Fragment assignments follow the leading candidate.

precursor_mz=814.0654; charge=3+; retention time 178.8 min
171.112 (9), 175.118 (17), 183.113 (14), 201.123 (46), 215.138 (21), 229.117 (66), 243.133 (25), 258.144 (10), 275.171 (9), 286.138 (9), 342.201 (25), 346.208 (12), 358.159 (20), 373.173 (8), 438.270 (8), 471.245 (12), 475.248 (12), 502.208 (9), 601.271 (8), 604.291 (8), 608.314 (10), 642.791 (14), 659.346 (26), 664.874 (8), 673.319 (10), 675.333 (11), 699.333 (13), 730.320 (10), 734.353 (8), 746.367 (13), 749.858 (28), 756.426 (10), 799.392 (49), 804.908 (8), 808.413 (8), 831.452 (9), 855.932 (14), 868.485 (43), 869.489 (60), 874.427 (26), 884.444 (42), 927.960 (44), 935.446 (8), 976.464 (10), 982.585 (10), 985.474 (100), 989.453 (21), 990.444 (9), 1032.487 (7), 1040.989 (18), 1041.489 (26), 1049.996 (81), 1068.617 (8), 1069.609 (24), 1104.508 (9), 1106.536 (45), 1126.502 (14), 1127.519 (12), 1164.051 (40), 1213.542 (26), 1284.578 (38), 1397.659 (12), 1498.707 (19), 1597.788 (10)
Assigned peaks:
* 171.112 = internal GI
* 201.123 = a2
* 215.138 = internal TI
* 229.117 = b2
* 243.133 = internal IE
* 258.144 = y2-NH3
* 275.171 = y2
* 342.201 = b3
* 346.208 = y3
* 358.159 = internal DIE
* 373.173 = internal DSGI
* 471.245 = b4
* 475.248 = y4
* 604.291 = y5
* 642.791 = y13(2+)
* 675.333 = y6
* 699.333 = y14(2+)
* 730.320 = b7
* 746.367 = y7
* 749.858 = y15(2+)
* 799.392 = y16(2+)
* 855.932 = y17(2+)
* 874.427 = y9
* 884.444 = y18(2+)
* 927.960 = y19(2+)
* 976.464 = y20-H2O(2+)
* 985.474 = y20(2+)
* 989.453 = y10
* 1040.989 = y21-H2O(2+)
* 1041.489 = y21-NH3(2+)
* 1049.996 = y21(2+)
* 1106.536 = y22(2+)
* 1126.502 = y11
* 1164.051 = y23(2+)
* 1213.542 = y12
* 1284.578 = y13
* 1397.659 = y14
* 1498.707 = y15
* 1597.788 = y16
Leading candidate: IDIEDSGIVTIASHDGAAAEEAQK
Reliability: firm
Close rivals: none found
Modified residues: none | Chemical formula: C102H166N28O41 | Mass error: -0.9 ppm | Residues whose order the peaks leave open: G16-A17, Q23-K24

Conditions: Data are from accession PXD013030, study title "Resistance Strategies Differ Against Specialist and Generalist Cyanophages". Conditions of this sample: organism: Synechococcus; treatment: cyanophage infection. Peptides were produced with trypsin as the protease. Measured on Q Exactive (HCD).